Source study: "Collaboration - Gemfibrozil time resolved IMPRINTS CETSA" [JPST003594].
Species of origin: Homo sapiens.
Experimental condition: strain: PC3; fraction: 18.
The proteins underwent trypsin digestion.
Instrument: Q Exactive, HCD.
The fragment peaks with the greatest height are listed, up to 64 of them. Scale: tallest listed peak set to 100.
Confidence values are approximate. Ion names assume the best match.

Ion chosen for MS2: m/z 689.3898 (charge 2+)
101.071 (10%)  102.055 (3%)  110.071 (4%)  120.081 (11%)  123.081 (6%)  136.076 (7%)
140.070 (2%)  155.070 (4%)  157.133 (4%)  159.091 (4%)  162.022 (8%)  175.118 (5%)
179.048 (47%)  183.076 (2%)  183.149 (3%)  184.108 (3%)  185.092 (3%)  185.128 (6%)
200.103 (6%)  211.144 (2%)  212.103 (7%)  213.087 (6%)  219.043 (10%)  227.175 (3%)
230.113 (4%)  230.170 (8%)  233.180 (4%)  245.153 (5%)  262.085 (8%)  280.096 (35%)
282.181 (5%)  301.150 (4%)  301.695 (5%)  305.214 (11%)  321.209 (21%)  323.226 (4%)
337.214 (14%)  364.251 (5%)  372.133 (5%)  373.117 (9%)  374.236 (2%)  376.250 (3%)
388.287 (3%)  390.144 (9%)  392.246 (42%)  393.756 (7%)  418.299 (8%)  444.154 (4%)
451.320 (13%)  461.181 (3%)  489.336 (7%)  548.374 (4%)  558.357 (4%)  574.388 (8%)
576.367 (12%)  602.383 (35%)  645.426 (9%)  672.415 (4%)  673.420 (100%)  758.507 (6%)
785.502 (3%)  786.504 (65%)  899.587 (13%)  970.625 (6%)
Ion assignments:
| m/z | ion |
|---|---|
| 179.048 | y1 +C(cam) |
| 280.096 | y2 +T |
| 392.246 | b1 +(tmtpro)-S |
| 602.383 | b3 +PL |
| 673.420 | b4 +A |
| 786.504 | b5 +L |
| 899.587 | b6 +L |
| 970.625 | b7 +A |
| 262.085 | y2-H2O |
| 390.144 | y3-H2O |
| 461.181 | y4-H2O |
| 364.251 | a1 |
| 574.388 | a3 |
| 645.426 | a4 |
| 758.507 | a5 |
| 157.133 | internal LA-CO |
| 183.149 | internal PL-CO |
| 185.128 | internal LA |
| 200.103 | internal AQ |
| 211.144 | internal PL |
| 212.103 | internal QT-H2O |
| 227.175 | internal LL |
| 230.113 | internal QT |
| 282.181 | internal PLA |
| 301.150 | internal AQT |
| 101.071 | imm. Q |
| 305.214 | whole tag |
Assignment: (tmtpro)-SPLALLAQTC(cam)
Chance of being right: 0.99
Other possibilities: none found
Modified residues: a TMTpro tag on the N-terminus and carbamidomethylation on C10 | Calculated mass: 1376.7658 Da | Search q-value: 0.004 | Observed mass: 1376.765 Da | Specificity: one end was not made by the enzyme